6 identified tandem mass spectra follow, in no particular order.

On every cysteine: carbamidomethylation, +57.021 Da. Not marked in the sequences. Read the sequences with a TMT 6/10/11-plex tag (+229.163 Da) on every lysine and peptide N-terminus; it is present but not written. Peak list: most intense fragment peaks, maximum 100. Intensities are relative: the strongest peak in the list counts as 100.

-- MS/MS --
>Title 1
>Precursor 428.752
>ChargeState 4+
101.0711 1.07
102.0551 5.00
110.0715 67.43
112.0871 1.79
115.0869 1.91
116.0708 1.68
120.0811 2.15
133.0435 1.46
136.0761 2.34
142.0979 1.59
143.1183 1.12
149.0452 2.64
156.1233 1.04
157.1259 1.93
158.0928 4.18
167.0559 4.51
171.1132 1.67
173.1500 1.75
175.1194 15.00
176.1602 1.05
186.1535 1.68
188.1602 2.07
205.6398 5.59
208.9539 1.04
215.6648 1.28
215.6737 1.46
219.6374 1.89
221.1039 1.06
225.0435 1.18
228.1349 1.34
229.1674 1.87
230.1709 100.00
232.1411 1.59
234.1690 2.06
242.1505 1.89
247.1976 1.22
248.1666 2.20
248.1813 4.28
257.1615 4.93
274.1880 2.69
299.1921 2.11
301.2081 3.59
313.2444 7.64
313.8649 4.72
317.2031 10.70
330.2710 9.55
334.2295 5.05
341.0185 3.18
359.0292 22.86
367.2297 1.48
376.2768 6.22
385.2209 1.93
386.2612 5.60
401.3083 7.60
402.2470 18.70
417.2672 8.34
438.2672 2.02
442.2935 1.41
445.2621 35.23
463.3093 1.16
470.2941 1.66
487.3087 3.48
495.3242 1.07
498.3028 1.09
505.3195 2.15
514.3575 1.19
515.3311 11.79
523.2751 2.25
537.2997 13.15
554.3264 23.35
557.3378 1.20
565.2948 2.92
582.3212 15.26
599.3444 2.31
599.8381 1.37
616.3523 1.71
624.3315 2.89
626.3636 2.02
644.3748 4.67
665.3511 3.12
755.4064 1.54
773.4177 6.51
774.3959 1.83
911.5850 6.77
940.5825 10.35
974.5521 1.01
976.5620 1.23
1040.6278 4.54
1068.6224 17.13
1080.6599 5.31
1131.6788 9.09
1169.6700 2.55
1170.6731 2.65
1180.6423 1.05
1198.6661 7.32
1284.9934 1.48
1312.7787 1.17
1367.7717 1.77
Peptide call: SQHKEELGAVR (0.99)
Formula: C68[13C]8H128N20[15N]2O22
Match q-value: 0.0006
Protein match: GRIP1-associated protein 1 (GRIPAP1, Q4V328)
Protein's organism: Homo sapiens
Measured neutral mass: 1710.979 Da
Stretches of unproven order: none
Marked peaks:
y1 +R: 175.1194
y2 +V: 274.1880
y4 +GA: 402.2470
y5 +L: 515.3311
y6 +E: 644.3748
y7 +E: 773.4177
b1 +S: 317.2031
b2 +Q: 445.2621
b3 +H: 582.3212
b4++ +K: 470.2941
b4+++: 313.8649
b5 +E: 1068.6224
b8 +ELG: 1367.7717
y1-NH3: 158.0928
y2-NH3: 257.1615
y4-NH3: 385.2209
y5-NH3: 498.3028
y6-H2O: 626.3636
y7-H2O: 755.4064
b3-NH3: 565.2948
b6-NH3: 1180.6423
a2: 417.2672
a3: 554.3264
a5: 1040.6278
LG-CO internal: 143.1183
LG internal: 171.1132
GAV internal: 228.1349
LGA internal: 242.1505
KE internal: 487.3087
HK internal: 495.3242
KEE internal: 616.3523
imm. Q: 101.0711
imm. E: 102.0551
imm. H: 110.0715
imm. R-NH3: 112.0871
tag ion: 230.1709

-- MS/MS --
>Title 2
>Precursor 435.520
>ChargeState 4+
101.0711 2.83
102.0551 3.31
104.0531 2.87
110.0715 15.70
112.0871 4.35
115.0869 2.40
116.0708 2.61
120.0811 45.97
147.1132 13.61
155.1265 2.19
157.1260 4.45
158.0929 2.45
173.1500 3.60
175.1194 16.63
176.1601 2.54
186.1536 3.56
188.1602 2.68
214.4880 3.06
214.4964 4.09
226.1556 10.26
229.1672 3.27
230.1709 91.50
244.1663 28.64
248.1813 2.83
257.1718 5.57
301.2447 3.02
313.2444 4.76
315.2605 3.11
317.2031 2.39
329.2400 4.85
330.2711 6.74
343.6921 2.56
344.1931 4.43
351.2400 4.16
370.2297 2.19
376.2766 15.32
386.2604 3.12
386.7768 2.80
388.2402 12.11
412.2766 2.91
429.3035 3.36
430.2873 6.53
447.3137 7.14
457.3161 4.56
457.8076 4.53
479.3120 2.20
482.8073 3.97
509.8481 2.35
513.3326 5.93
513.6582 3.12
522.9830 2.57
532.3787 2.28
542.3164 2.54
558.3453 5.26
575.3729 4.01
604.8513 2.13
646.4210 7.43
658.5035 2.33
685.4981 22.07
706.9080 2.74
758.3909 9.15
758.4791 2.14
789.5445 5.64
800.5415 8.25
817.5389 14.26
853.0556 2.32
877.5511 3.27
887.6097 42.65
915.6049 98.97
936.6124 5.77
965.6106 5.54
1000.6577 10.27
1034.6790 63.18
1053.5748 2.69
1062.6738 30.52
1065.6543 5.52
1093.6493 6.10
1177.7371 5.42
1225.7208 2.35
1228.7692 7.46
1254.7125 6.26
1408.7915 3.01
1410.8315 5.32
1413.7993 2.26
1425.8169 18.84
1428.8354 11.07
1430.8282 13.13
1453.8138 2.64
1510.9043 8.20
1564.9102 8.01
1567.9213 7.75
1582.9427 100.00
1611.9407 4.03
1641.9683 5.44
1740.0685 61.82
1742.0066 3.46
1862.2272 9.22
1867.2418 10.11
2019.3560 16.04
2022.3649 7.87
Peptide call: VKMFENKR (0.90)
Formula: C70[13C]12H138N17[15N]3O18S
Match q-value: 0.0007
Protein match: Tight junction protein 1 (TJP1, Q07157)
Protein's organism: Homo sapiens
Measured neutral mass: 1738.051 Da
Stretches of unproven order: none
Marked peaks:
y1 +R: 175.1194
y2 +K: 532.3787
y3 +N: 646.4210
y4++ +E: 388.2402
y6 +MF: 1053.5748
y7 +K: 1410.8315
b1 +V: 329.2400
b3 +KM: 817.5389
b4++ +F: 482.8073
b5 +E: 1093.6493
y1-NH3: 158.0929
a1: 301.2447
a2: 658.5035
a3: 789.5445
a5: 1065.6543
imm. E: 102.0551
imm. M: 104.0531
imm. R-NH3: 112.0871
imm. F: 120.0811
tag ion: 230.1709

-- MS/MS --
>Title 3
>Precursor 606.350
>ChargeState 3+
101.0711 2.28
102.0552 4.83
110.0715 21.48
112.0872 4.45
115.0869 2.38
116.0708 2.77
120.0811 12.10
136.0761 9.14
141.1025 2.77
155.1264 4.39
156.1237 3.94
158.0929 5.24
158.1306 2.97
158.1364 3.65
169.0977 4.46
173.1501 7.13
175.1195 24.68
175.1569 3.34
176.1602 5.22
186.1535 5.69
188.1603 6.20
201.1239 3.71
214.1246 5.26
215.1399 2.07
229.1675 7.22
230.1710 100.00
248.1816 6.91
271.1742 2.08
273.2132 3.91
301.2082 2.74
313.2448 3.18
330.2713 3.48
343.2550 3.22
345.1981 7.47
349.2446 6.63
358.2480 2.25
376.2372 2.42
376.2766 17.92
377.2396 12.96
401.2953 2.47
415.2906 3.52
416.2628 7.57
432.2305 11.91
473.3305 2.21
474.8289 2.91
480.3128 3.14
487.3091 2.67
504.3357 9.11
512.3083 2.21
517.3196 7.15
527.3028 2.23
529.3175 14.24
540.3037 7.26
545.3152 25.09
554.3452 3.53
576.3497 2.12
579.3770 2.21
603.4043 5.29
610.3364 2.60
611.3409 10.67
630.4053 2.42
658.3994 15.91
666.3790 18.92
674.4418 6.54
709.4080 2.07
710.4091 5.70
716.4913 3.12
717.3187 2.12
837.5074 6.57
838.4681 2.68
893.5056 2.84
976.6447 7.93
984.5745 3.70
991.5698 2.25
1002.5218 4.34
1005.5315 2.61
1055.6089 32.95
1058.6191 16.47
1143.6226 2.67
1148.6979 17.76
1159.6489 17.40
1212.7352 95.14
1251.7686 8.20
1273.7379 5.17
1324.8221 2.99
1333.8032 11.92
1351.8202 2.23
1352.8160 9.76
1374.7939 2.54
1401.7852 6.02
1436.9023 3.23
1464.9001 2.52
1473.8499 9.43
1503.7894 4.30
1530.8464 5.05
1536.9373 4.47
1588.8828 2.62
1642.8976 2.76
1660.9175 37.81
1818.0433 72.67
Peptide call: DSLIPCKEAGLR (0.85)
Formula: C73[13C]8H139N19[15N]2O23S
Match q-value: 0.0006
Protein match: MAGUK p55 subfamily member 2 (MPP2, Q14168)
Protein's organism: Homo sapiens
Measured neutral mass: 1816.028 Da
Stretches of unproven order: P5-E8, A9-L11
Marked peaks:
y1 +R: 175.1195
y4 +AGL: 416.2628
y8: 1159.6489
b1 +D: 345.1981
b2 +S: 432.2305
b3 +L: 545.3152
b4 +I: 658.3994
b8: 1401.7852
y1-NH3: 158.0929
y2-NH3: 271.1742
b3-H2O: 527.3028
a3: 517.3196
a4: 630.4053
imm. E: 102.0552
imm. R-NH3: 112.0872
tag ion: 230.1710

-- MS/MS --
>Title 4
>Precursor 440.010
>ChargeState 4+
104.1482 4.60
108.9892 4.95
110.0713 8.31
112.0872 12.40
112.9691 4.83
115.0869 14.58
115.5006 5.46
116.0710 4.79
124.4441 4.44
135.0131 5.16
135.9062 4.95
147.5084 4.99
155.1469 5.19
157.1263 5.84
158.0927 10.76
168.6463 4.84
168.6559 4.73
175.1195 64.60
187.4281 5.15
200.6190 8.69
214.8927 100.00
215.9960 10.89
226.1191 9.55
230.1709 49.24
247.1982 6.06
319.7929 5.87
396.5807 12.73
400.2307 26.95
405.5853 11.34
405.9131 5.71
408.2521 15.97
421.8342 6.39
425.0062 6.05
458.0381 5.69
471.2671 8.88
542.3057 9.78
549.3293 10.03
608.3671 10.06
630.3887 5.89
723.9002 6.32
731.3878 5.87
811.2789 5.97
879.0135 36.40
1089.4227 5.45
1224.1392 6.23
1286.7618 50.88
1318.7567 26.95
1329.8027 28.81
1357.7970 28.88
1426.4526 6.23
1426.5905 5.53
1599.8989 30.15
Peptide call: RENKGATAAPQR (0.90)
Formula: C68[13C]8H131N23[15N]2O22
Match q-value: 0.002
Protein match: WW domain-binding protein 11 (WBP11, Q9Y2W2)
Protein's organism: Homo sapiens
Measured neutral mass: 1756.011 Da
Stretches of unproven order: R1-T7, P10-Q11
Marked peaks:
y1 +R: 175.1195
y3 +PQ: 400.2307
y3++: 200.6190
y4 +A: 471.2671
y5 +A: 542.3057
b7++: 608.3671
b7+++: 405.9131
b8 +A: 1286.7618
b9 +A: 1357.7970
y1-NH3: 158.0927
b6-NH3++: 549.3293
a9: 1329.8027
p++: 879.0135
imm. R-NH3: 112.0872
tag ion: 230.1709

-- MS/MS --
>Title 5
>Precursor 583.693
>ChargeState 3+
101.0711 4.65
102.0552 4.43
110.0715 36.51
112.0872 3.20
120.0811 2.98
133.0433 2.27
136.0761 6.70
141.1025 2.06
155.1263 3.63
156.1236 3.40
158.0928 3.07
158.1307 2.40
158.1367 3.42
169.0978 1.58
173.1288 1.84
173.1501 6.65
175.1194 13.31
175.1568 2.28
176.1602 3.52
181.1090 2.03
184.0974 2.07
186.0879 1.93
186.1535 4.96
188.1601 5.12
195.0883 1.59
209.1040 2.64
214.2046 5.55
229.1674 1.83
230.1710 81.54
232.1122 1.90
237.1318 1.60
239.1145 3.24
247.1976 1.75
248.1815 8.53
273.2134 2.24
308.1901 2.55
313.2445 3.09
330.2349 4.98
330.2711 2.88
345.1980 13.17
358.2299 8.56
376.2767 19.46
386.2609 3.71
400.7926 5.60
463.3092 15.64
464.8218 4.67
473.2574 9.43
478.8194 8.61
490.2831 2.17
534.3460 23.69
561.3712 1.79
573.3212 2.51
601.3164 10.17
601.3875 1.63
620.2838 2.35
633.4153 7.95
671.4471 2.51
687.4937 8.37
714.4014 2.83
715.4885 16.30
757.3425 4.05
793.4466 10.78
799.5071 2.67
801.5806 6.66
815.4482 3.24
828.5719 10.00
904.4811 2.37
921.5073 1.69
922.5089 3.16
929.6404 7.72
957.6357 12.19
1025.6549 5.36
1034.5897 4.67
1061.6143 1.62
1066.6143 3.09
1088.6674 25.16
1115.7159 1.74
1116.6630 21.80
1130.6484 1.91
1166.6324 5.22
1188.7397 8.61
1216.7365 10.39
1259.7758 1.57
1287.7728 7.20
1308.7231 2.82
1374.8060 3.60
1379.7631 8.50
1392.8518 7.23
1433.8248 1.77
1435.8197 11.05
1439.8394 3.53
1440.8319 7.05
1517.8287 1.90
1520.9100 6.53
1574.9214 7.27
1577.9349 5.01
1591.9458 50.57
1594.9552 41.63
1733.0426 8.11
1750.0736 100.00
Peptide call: QKLQCVASK (0.99)
Formula: C68[13C]12H140N17[15N]3O20S
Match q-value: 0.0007
Protein match: A-kinase anchor protein 9 (AKAP9, Q99996)
Protein's organism: Homo sapiens
Measured neutral mass: 1748.057 Da
Stretches of unproven order: none
Marked peaks:
y1 +K: 376.2767
y2 +S: 463.3092
y3 +A: 534.3460
y4 +V: 633.4153
y5 +C: 793.4466
y6 +Q: 921.5073
y7 +L: 1034.5897
b1 +Q: 358.2299
b2 +K: 715.4885
b3 +L: 828.5719
b4++ +Q: 478.8194
b5 +C: 1116.6630
y6-NH3: 904.4811
a1: 330.2349
a2: 687.4937
a5: 1088.6674
imm. Q: 101.0711
imm. C(cam): 133.0433
tag ion: 230.1710

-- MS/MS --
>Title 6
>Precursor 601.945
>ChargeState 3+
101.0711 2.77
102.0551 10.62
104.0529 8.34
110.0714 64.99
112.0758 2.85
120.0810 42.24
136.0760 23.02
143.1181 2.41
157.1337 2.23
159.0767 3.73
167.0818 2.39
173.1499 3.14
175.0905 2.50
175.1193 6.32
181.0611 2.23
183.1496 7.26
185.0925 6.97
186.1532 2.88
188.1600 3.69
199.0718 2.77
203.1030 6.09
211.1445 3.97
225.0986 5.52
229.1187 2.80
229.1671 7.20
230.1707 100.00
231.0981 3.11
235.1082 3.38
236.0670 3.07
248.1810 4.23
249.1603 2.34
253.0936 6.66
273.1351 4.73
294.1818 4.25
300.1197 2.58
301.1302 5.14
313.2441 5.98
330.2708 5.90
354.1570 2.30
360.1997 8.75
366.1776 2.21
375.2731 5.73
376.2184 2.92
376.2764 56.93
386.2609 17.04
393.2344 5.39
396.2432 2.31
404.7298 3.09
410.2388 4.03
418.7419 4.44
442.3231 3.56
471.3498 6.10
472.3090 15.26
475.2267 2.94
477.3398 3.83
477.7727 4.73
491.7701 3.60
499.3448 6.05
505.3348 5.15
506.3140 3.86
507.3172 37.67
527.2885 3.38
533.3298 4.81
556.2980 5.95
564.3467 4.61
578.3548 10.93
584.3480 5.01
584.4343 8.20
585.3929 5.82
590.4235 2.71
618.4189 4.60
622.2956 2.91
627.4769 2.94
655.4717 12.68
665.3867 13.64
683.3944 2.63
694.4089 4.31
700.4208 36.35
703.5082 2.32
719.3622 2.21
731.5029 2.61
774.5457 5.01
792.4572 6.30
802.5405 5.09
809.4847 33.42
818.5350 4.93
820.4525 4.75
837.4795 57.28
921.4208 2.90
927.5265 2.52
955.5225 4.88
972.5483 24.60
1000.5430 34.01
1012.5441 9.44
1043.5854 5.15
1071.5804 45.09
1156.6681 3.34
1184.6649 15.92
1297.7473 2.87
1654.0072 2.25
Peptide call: YYYSDNFFDGQR (0.90)
Formula: C81[13C]4H111N18[15N]O25
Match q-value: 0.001
Protein match: Protein salvador homolog 1 (SAV1, Q9H4B6)
Protein's organism: Homo sapiens
Measured neutral mass: 1802.813 Da
Stretches of unproven order: S4-D5, N6-F7, G10-Q11
Marked peaks:
y1 +R: 175.1193
y3 +GQ: 360.1997
y4 +D: 475.2267
y5 +F: 622.2956
b1 +Y: 393.2344
b2 +Y: 556.2980
b3 +Y: 719.3622
b5 +SD: 921.4208
imm. Q: 101.0711
imm. F: 120.0810
imm. Y: 136.0760
tag ion: 230.1707

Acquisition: The sample analysed here came from Homo sapiens. Peptides were produced with trypsin as the protease. What were the spectra measured on? Q Exactive HF-X. The peak lists were processed by MaxQuant, which moves fragments of known charge to their 1+ m/z.